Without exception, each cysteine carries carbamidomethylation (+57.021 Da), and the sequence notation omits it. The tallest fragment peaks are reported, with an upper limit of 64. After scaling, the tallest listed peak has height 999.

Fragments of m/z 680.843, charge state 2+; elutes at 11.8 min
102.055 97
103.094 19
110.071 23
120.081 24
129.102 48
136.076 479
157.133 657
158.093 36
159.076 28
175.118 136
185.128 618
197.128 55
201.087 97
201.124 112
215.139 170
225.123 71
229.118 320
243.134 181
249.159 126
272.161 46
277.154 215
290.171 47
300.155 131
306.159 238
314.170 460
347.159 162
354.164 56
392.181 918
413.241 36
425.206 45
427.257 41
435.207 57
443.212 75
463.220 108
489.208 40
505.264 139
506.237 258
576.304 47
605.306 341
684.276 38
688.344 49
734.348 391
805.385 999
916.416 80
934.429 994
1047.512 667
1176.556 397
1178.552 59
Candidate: ALELEAEVAEMR
Chance of being right: 0.99
Modifications: none
Elemental formula: C57H97N15O21S
Share of listed intensity explained: 73%
Cleavages seen: 9 of 11
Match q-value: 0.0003
Order not fixed by the main ion series: A1-L2, A9-E10
Peak assignments:
| m/z | ion |
|---|---|
| 102.055 | immonium E |
| 157.133 | a2 |
| 158.093 | y1-NH3 |
| 175.118 | y1 |
| 185.128 | b2 |
| 201.087 | internal-EA |
| 201.124 | internal-EV-CO |
| 215.139 | internal-LE-CO |
| 225.123 | internal-LE-H2O |
| 229.118 | internal-EV |
| 243.134 | internal-LE |
| 300.155 | internal-AEV |
| 306.159 | y2 |
| 314.170 | b3 |
| 427.257 | b4 |
| 443.212 | internal-ELEA |
| 489.208 | y4-NH3 |
| 506.237 | y4 |
| 605.306 | y5 |
| 734.348 | y6 |
| 805.385 | y7 |
| 916.416 | y8-H2O |
| 934.429 | y8 |
| 1047.512 | y9 |
| 1176.556 | y10 |

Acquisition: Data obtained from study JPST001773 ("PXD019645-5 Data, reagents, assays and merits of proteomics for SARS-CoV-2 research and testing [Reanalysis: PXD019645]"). Proteolytic enzyme: trypsin. Acquisition was done on Orbitrap Fusion Lumos.